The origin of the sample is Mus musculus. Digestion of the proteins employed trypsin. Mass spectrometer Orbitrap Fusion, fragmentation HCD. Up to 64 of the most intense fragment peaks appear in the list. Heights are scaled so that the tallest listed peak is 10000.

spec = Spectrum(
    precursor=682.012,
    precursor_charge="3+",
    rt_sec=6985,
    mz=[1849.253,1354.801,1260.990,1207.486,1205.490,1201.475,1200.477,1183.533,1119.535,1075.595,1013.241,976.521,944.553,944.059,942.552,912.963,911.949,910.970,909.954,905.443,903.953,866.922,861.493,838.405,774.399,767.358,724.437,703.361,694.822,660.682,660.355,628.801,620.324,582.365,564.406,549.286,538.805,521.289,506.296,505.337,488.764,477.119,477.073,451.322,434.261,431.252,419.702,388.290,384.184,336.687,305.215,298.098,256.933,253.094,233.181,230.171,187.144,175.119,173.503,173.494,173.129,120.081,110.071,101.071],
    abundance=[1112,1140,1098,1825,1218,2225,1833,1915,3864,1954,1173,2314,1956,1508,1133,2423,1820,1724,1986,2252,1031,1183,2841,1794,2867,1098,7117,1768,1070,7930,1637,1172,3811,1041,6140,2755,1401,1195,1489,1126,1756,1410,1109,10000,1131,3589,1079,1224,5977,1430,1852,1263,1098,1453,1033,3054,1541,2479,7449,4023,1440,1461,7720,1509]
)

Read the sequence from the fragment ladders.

The precursor sits at m/z 682.012 with charge 3+, so the neutral mass is 2043.014 Da.

The y ions, taken from the C-terminus, build up from water plus a proton (19.018):
y1 451.322: +432.304 = K(+304.21)
y2 564.406: +113.084 = L/I
y3 724.437: +160.031 = C(+57.02)
y4 861.493: +137.056 = H
y5 976.521: +115.028 = D
y6 1075.595: +99.074 = V
Delta mass, final y ion to intact peptide (MH+): 968.43 = an unresolved gap

b series from the N-terminal end, starting value H+ (1.007):
b1 434.261: +433.254 = E with the terminal +304.21
b2 549.286: +115.025 = D
b3 620.324: +71.038 = A
b4 767.358: +147.034 = M(+15.99)
b5 838.405: +71.047 = A
b 1183.533: +345.128 = an unresolved gap

Joining the ladders at b 838.405 and y 1075.595: 131.03 = M

The matching peptide is (+304.21)-EDAM(+15.99)AMVDHC(+57.02)LK(+304.21); 2043.008 Da is its calculated mass. Caveat: nothing in these steps tells L from I.

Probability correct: 99%
Peak assignments: 110.071 (Imm-H), 305.215 (tag ion), 431.252 (y4^2), 434.261 (b1), 451.322 (y1), 488.764 (y5^2), 521.289 (a2), 549.286 (b2), 564.406 (y2), 620.324 (b3), 660.682 (precursor-CH4SO^3), 703.361 (b4-CH4SO), 724.437 (y3), 767.358 (b4), 774.399 (b5-CH4SO), 838.405 (b5), 861.493 (y4), 905.443 (b6-CH4SO), 976.521 (y5), 1075.595 (y6), 1119.535 (b8-CH4SO), 1183.533 (b8)